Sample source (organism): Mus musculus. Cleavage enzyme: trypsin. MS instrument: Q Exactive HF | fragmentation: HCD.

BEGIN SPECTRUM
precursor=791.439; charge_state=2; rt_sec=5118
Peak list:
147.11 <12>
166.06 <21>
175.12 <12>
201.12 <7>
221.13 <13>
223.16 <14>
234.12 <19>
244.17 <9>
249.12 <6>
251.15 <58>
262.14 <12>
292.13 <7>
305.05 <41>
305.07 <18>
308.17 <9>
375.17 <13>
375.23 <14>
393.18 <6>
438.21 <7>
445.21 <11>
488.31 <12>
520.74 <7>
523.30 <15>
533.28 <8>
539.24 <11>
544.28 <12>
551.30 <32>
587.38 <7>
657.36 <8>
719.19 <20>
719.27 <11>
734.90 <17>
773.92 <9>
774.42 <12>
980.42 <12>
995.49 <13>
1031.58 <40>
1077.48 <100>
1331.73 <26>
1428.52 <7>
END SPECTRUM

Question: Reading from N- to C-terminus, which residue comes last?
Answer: K = lysine.

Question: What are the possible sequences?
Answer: LHGSGVPFEAVILDK, probability 99%

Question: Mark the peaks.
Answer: 251.15 -> b2, 1031.58 -> y9, 551.30 -> b6, 1331.73 -> y13, 734.90 -> y14^2+, 523.30 -> a6, 223.16 -> a2, 375.23 -> y3, 995.49 -> b10, 544.28 -> int. PFEAV, 262.14 -> y2, 147.11 -> y1, 488.31 -> y4, 445.21 -> int. PFEA, 308.17 -> b3, 533.28 -> b6-H2O, 657.36 -> y13-H2O^2+, 587.38 -> y5

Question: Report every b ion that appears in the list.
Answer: b2, b3, b6 and b10.

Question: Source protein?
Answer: Calsyntenin-3 (Clstn3, Q99JH7), residues 70 to 84.

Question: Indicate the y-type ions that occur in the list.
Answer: y1, y2, y3, y4, y5, y9, y13 and y14.

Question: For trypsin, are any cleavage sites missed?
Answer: No missed cleavages.